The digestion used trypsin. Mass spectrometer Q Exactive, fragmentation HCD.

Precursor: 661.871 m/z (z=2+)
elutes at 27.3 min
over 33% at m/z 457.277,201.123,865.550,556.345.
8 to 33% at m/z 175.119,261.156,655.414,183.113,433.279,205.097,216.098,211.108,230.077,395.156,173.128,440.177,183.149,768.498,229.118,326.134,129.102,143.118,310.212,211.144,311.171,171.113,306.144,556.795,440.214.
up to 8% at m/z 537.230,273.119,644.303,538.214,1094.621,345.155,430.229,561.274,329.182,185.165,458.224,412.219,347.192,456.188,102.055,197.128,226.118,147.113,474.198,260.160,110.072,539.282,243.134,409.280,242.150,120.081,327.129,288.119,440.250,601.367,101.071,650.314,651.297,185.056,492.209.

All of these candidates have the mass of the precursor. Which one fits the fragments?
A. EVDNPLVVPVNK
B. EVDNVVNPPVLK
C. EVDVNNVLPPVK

The answer is EVDNPLVVPVNK, option A. b and y ion matches: 10 for A, 5 for B and 3 for C.

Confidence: 0.99
Peak labels:
a1: 102.06
y1-H2O: 129.10
y1: 147.11
int(PL-CO): 183.15
int(VP): 197.13
a2: 201.12
b2-H2O: 211.11
int(PL): 211.14
b2: 229.12
int(DN): 230.08
y2: 261.16
int(PLV): 310.21
int(PVN): 311.17
b3-H2O: 326.13
int(DNP): 327.13
int(PLVV): 409.28
y8++: 433.28
b4-H2O: 440.18
int(DNPL): 440.21
y4-NH3: 440.25
y4: 457.28
b5-H2O: 537.23
b5-NH3: 538.21
y5: 556.35
b6-H2O: 650.31
b6-NH3: 651.30
y6: 655.41
y7: 768.50
y8: 865.55
y10: 1094.62